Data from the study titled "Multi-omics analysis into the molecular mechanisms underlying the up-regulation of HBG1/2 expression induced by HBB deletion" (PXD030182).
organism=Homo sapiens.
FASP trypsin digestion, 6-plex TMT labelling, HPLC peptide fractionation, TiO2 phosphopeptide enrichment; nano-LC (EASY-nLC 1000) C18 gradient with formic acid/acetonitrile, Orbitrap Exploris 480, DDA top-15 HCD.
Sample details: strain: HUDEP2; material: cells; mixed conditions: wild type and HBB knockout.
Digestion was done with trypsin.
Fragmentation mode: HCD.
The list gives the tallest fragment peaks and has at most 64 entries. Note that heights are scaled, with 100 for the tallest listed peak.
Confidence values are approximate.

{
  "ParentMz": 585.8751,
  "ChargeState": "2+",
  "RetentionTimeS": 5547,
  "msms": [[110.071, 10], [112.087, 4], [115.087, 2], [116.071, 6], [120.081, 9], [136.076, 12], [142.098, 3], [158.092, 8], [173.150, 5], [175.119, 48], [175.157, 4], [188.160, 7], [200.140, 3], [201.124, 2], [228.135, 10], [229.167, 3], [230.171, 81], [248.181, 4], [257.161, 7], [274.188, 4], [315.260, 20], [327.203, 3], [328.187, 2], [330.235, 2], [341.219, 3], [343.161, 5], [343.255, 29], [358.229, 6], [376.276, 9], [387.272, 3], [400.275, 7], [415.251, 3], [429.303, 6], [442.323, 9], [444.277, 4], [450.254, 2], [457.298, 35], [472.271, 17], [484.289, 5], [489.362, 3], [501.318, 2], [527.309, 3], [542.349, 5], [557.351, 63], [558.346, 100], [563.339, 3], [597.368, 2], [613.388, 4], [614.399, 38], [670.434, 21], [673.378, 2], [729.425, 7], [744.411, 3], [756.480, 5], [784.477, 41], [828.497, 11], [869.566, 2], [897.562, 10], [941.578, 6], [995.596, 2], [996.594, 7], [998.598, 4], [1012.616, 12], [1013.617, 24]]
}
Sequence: [TMT6plex]-LVDINLVR 99%
Modifications: a TMT 6/10/11-plex tag on the N-terminus; From protein: F-box only protein 38 (FBXO38, Q6PIJ6); Protein positions: 429-436; Organism: Homo sapiens; Neutral mass: 1169.736 Da
Identified fragments: 112.087 imm. R-NH3, 158.092 y1-NH3, 175.119 y1, 200.140 internal-IN-CO, 228.135 internal-IN, 230.171 tag ion, 257.161 y2-NH3, 274.188 y2, 315.260 a1, 327.203 internal-NLV, 328.187 internal-VDI, 341.219 internal-INL, 343.161 internal-DIN, 343.255 b1, 387.272 y3, 442.323 b2, 484.289 y4-NH3, 501.318 y4, 557.351 b3, 597.368 y5-NH3, 614.399 y5, 670.434 b4, 729.425 y6, 756.480 a5, 784.477 b5, 828.497 y7, 869.566 a6, 897.562 b6